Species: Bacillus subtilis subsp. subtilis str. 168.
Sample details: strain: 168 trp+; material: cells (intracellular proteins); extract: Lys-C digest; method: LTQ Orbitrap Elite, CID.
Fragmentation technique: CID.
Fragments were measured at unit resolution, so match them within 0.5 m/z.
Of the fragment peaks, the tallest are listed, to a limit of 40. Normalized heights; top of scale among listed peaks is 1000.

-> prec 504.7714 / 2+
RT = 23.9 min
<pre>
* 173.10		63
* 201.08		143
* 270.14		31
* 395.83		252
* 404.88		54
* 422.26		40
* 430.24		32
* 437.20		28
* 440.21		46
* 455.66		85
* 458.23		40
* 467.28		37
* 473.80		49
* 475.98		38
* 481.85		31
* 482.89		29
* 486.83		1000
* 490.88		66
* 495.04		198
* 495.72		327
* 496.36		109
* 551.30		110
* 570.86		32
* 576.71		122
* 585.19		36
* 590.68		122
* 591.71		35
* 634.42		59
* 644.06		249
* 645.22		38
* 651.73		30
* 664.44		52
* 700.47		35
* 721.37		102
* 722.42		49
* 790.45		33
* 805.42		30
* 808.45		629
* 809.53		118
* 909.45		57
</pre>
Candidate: VTSGLE(cam)FAK (0.45) or VTSGLEFAK(cam) (0.20)
The fragments leave the site open.
Annotation (first sequence): y4 = 551.30, y5 +L = 664.44, y6 +G = 721.37, y7 +S = 808.45, y7²⁺ = 404.88, y8 +T = 909.45, y8²⁺ = 455.66, b2 +VT = 201.08, b5 +SGL = 458.23, y7-H2O = 790.45, y7-H2O²⁺ = 395.83, b3-H2O = 270.14, b5-H2O = 440.21, a2 = 173.10, a5 = 430.24, precursor-H2O²⁺ = 495.72, y6 13C = 722.42, y7 13C = 809.53